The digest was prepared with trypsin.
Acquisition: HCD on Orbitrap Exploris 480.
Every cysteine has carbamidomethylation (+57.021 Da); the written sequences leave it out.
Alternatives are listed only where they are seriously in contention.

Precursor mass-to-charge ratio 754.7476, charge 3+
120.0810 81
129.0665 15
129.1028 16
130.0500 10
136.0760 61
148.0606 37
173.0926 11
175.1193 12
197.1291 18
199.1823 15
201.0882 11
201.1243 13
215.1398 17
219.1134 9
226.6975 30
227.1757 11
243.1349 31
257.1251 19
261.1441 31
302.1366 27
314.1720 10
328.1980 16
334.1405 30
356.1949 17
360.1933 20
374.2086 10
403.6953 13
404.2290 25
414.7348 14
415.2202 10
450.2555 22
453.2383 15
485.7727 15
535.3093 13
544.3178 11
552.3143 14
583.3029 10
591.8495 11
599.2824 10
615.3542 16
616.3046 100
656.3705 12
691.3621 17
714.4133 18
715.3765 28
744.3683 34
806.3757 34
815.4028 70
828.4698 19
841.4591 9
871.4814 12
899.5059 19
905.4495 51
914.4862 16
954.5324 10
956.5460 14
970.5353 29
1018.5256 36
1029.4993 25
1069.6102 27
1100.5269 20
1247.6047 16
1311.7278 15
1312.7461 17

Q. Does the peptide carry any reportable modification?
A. No modification to report.

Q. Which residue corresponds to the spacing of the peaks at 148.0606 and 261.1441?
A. Spacing 113.0835 -> leucine or isoleucine (L/I), residue mass 113.0841.

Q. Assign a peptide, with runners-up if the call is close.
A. VGAGAPVYLAAVLEYLTAEILE
P(correct): 99%

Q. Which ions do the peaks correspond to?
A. 136.0760 = imm Y, 148.0606 = y1, 261.1441 = y2, 243.1349 = y2-18, 970.5353 = b11, 715.3765 = b8, 302.1366 = TAE internal, 1069.6102 = b12, 360.1933 = PVY internal, 828.4698 = b9, 899.5059 = b10, 257.1251 = GAGA internal, 356.1949 = b5, 328.1980 = a5, 615.3542 = PVYLAA internal, 129.1028 = a2, 453.2383 = b6, 1311.7278 = b14, 552.3143 = b7, 130.0500 = y1-18, 314.1720 = AEI internal, 415.2202 = LTAE internal

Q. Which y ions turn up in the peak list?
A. y1 and y2.

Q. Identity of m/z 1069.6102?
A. Peak m/z 1069.6102 -> b12: the first 12 residues (VGAGAPVYLAAV), charge 1+.